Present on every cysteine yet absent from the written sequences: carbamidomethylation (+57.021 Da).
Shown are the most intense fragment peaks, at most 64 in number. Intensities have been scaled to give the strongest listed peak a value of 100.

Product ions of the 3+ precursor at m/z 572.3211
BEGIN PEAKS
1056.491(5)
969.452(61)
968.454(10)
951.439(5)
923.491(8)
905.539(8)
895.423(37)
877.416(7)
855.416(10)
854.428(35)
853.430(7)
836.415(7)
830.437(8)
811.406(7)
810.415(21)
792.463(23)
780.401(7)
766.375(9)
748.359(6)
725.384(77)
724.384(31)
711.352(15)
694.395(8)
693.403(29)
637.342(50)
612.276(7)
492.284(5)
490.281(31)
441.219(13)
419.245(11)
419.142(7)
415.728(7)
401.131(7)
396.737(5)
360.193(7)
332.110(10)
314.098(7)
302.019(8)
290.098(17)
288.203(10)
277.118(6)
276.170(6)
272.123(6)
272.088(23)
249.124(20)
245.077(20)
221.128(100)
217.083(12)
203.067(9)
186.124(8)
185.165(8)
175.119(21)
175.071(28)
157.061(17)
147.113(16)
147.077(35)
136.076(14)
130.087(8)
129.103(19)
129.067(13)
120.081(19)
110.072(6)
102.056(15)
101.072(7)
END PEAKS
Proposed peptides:
1. ATNHSTVVLVGDVFKK, 0.90
Elemental formula: C77H127N21O23
Calculated mass: 1713.9414 Da
Mass error: +0.1 ppm
Protein: Myomesin-1 (MYOM1, P52179)
Residues: 1325-1340
Observed mass: 1713.941 Da
Order taken from the database: A1-T6, G11-K15
Matched peaks:
- y6, 693.403
- y7, 792.463
- b8, 810.415
- imm F, 120.081
- y1-H2O, 129.103
- y1, 147.113
- b7, 711.352
- y1-NH3, 130.087
- b9, 923.491
- y8, 905.539
- b6, 612.276
- imm H, 110.072
- y7²⁺, 396.737

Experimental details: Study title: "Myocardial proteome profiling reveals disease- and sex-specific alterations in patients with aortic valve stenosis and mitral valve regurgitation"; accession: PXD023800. The sample material stems from Homo sapiens. Left ventricular myocardial biopsies from patients with aortic valve stenosis, mitral valve regurgitation and healthy donor hearts were profiled by label-free proteomics to find disease- and sex-specific protein changes. Individual samples were measured on an Orbitrap Fusion, and a pooled reference peptide mix from all groups was measured on a Q Exactive HF-X. Conditions of this sample: run type: pooled QC; method: Q Exactive HF-X, label-free data-dependent acquisition, unfractionated. The digesting enzyme was trypsin. The fragmentation method was HCD.